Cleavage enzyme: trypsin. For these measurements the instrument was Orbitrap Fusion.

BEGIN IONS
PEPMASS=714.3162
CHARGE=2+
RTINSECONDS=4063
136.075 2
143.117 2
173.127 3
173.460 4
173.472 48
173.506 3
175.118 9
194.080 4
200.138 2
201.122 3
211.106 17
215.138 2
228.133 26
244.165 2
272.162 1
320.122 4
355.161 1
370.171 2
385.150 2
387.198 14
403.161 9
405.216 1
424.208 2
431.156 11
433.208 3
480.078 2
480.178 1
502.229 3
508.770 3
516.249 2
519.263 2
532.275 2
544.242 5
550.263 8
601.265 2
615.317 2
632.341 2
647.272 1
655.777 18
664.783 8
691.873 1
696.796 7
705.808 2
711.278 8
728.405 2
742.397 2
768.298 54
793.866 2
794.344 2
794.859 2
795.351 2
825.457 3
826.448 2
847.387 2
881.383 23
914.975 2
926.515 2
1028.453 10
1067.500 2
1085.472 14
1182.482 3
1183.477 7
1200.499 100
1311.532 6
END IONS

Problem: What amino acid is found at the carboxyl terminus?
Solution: R (arginine).

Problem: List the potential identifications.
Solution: VQN(+0.98)GFLGC(+58.01)YPDR [99%]

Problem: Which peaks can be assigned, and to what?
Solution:
| m/z | ion |
|---|---|
| 136.075 | imm Y |
| 175.118 | y1 |
| 200.138 | a2 |
| 211.106 | b2-NH3 |
| 228.133 | b2 |
| 320.122 | internal-N(+0.98)GF |
| 370.171 | y3-NH3 |
| 387.198 | y3 |
| 433.208 | internal-N(+0.98)GFL |
| 550.263 | y4 |
| 655.777 | y11-H2O(2+) |
| 664.783 | y11(2+) |
| 705.808 | prec-NH3(2+) |
| 711.278 | y5 |
| 768.298 | y6 |
| 881.383 | y7 |
| 1028.453 | y8 |
| 1085.472 | y9 |
| 1182.482 | y10-H2O |
| 1183.477 | y10-NH3 |
| 1200.499 | y10 |
| 1311.532 | y11-NH3 |

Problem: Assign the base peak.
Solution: m/z 1200.499, ion y10, the last 10 residues (NGFLGCYPDR), charge 1+.

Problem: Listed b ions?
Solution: b2.